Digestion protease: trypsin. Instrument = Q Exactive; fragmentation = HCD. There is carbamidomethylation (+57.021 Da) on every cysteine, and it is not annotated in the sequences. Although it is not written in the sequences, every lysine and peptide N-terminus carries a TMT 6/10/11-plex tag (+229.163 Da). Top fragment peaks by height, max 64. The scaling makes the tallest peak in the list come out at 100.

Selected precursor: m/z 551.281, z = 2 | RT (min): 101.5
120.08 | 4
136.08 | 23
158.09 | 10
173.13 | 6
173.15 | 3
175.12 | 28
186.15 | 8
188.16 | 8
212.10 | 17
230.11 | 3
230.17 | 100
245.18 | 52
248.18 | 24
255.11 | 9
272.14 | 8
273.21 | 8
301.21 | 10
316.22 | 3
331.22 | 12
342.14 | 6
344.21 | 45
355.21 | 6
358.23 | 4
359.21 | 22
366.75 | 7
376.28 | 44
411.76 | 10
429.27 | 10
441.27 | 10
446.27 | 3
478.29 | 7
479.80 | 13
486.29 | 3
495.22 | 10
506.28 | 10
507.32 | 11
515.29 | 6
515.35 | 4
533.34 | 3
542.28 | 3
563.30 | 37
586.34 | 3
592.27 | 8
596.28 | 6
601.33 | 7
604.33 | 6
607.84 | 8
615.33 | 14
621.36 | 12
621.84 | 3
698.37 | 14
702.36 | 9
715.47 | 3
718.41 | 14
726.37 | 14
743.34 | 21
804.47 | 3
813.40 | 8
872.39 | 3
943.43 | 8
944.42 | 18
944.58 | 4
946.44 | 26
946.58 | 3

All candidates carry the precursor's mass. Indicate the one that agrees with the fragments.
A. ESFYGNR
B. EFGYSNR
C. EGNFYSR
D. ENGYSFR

Result: B, EFGYSNR. Totals of matched b and y ions: 4 for A, 8 for B, 3 for C and 3 for D.

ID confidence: high
Peak assignments:
175.12,y1 +R
596.28,y5
743.34,y6 +F
359.21,b1 +E
506.28,b2 +F
563.30,b3 +G
726.37,b4 +Y
813.40,b5 +S
158.09,y1-NH3
272.14,y2-NH3
331.22,a1
478.29,a2
698.37,a4
542.28,p-H2O++
120.08,imm F
136.08,imm Y
230.17,intact tag